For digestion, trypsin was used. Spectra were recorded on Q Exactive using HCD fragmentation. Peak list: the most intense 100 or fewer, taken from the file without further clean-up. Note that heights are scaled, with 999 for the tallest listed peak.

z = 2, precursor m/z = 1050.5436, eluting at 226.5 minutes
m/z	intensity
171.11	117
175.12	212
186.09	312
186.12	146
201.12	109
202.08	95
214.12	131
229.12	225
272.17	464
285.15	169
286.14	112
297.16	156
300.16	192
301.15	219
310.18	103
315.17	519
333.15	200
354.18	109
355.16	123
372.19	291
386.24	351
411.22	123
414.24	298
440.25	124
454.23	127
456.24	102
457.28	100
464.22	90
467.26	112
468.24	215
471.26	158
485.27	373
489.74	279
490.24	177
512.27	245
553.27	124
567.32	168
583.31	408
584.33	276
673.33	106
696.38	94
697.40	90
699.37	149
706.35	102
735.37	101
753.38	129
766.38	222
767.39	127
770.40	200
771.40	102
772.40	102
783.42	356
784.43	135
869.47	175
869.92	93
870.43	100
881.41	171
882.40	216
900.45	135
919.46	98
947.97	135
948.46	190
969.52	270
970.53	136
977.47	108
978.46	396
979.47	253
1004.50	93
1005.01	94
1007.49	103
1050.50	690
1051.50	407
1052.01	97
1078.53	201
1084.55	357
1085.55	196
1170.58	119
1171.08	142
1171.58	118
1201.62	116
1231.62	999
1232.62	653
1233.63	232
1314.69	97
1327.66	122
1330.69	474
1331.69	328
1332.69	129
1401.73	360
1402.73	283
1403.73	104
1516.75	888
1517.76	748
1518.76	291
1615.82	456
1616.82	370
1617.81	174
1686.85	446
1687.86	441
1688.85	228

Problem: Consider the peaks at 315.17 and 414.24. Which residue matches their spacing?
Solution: The interval measures 99.07 and matches valine (V), residue mass 99.07.

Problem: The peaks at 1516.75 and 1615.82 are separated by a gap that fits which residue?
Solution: The separation is 99.07, consistent with valine (V) at residue mass 99.07.

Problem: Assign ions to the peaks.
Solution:
y2+ +YK: 310.18
y3+ +T: 411.22
y4+ +T: 512.27
y5+ +A: 583.31
y7+ +SI: 783.42
y9+ +SV: 969.52
y10+ +D: 1084.55
y11+ +F: 1231.62
y12+ +V: 1330.69
y13+ +A: 1401.73
y14+ +D: 1516.75
y15+ +V: 1615.82
y16+ +A: 1686.85
b2+ +LS: 201.12
b3+ +N: 315.17
b4+ +V: 414.24
b5+ +A: 485.27
b7+ +VD: 699.37
b8+ +A: 770.40
b9+ +V: 869.47
b3-H2O+: 297.16
b5-H2O+: 467.26
b5-NH3+: 468.24
b6-NH3+: 567.32
b8-NH3+: 753.38
a4+: 386.24
int(VA): 171.11
int(NV-CO): 186.12
int(SN): 202.08
int(NV): 214.12
int(NVA): 285.15
int(AVD): 286.14
int(SNV): 301.15
int(SNVA): 372.19
b8+ iso1: 771.40
y7+ iso1: 784.43
y9+ iso1: 970.53
y10+ iso1: 1085.55
y11+ iso1: 1232.62
y11+ iso2: 1233.63
y12+ iso1: 1331.69
y12+ iso2: 1332.69
y13+ iso1: 1402.73
y13+ iso2: 1403.73
y14+ iso1: 1517.76
y14+ iso2: 1518.76
y15+ iso1: 1616.82
y15+ iso2: 1617.81
y16+ iso1: 1687.86
y16+ iso2: 1688.85

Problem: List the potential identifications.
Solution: LSNVAVDAVFDSVSIATTYK, confident, 99%
Probable co-eluting peptide: VGIASYGAHLAADTPADQVLSTIQSLNADPR, charge 3, m/z 1051.21; its peaks: y1+ 175.12, y2+ 272.17, y7+ 772.40, y8+ 900.45, y11+ 1201.62, y12+ 1314.69, b14+ 1327.66